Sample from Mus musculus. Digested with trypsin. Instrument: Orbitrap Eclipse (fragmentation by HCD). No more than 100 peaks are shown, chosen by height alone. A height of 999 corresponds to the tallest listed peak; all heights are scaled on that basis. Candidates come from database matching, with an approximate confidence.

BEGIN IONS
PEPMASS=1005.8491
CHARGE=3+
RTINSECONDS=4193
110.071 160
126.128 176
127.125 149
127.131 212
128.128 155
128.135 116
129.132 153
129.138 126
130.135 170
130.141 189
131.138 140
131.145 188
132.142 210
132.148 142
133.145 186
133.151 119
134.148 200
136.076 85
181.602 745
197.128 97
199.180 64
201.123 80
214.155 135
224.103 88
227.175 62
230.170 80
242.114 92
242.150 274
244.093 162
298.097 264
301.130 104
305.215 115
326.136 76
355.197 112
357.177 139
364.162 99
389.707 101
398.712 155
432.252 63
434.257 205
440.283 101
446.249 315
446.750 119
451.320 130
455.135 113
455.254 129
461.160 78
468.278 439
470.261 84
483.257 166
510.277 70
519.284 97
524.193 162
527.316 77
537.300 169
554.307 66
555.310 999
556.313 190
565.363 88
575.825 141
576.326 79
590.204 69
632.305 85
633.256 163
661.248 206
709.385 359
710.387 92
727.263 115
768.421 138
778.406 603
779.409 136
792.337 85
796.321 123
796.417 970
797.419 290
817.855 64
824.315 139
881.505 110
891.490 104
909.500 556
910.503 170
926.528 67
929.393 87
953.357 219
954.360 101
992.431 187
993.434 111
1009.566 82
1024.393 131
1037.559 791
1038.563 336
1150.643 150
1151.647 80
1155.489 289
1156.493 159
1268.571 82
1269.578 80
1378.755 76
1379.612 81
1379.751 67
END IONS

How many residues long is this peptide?
Residues: 23.

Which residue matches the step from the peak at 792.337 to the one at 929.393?
That is a gap of 137.056, so it matches histidine (H) (residue mass 137.059).

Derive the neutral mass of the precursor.
Taking the proton mass 1.00728 off the m/z and then multiplying by 3 gives 3014.525 Da.

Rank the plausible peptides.
(+304.21)-YSPGSLQILDQLQLPEHC(+57.02)HYEAL (prob. 0.99)

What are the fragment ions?
632.305: y5, 792.337: y6, 929.393: y7, 1155.489: y9, 1268.571: y10, 468.278: b1, 555.310: b2, 709.385: b4, 796.417: b5, 909.500: b6, 1037.559: b7, 1150.643: b8, 1378.755: b10, 1379.612: y11-NH3, 537.300: b2-H2O, 778.406: b5-H2O, 891.490: b6-H2O, 440.283: a1, 527.316: a2, 768.421: a5, 881.505: a6, 1009.566: a7, 199.180: int IL-CO, 201.123: int SL, 214.155: int LQ-CO, 224.103: int SPG-H2O, 227.175: int IL, 242.114: int SPG, 242.150: int LQ, 244.093: int DQ, 298.097: int HC(+57.02), 301.130: int HY, 355.197: int PGSL, 357.177: int LDQ, 364.162: int PEH, 461.160: int C(+57.02)HY, 470.261: int QILD, 483.257: int PGSLQ, 524.193: int PEHC(+57.02), 590.204: int C(+57.02)HYE, 661.248: int PEHC(+57.02)H, 824.315: int PEHC(+57.02)HY, 110.071: immonium H, 136.076: immonium Y, 305.215: intact tag, 126.128: tag reporter, 127.125: tag reporter, 127.131: tag reporter, 128.128: tag reporter, 128.135: tag reporter, 129.132: tag reporter, 129.138: tag reporter, 130.135: tag reporter, 130.141: tag reporter, 131.138: tag reporter, 131.145: tag reporter, 132.142: tag reporter, 132.148: tag reporter, 133.145: tag reporter, 133.151: tag reporter, 134.148: tag reporter, 556.313: b2 13C, 710.387: b4 13C, 779.409: b5-H2O 13C, 797.419: b5 13C, 910.503: b6 13C, 1038.563: b7 13C, 1151.647: b8 13C, 1156.493: y9 13C, 1269.578: y10 13C, 1379.751: b10 13C